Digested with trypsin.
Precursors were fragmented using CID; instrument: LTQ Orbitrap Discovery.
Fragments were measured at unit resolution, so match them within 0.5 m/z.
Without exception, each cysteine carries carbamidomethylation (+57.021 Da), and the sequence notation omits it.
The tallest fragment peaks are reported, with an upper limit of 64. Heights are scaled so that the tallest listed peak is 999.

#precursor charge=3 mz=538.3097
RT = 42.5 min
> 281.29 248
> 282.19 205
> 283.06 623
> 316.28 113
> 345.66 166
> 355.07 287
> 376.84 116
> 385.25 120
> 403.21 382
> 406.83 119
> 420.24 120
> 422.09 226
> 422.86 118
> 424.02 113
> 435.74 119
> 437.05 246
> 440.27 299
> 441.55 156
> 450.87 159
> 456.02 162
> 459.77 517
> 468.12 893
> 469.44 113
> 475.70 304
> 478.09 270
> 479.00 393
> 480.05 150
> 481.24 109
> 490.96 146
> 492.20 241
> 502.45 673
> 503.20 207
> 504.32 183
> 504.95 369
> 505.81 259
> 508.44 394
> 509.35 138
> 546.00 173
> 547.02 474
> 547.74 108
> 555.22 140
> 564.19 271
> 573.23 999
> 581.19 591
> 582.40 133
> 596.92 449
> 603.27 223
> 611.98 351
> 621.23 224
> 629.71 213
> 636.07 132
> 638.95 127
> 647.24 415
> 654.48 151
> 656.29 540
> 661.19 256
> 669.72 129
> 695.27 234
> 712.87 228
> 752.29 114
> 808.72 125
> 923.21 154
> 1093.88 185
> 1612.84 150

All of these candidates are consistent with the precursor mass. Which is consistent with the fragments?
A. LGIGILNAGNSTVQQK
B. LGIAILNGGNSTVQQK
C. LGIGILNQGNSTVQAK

Best fit: B
Counting the matched b and y ions gives 6 for A, 13 for B and 2 for C.

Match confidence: 0.99
Annotation: 345.66 (y6++), 355.07 (b4), 376.84 (b8++), 403.21 (y3), 422.09 (y8-H2O++), 440.27 (a5), 459.77 (y9++), 468.12 (b5), 502.45 (y4), 547.02 (b12-H2O++), 573.23 (y11++), 581.19 (b6), 596.92 (b13-H2O++), 603.27 (y5), 629.71 (y12++), 669.72 (b14++), 695.27 (b7), 712.87 (y14-H2O++), 752.29 (b8), 923.21 (b10)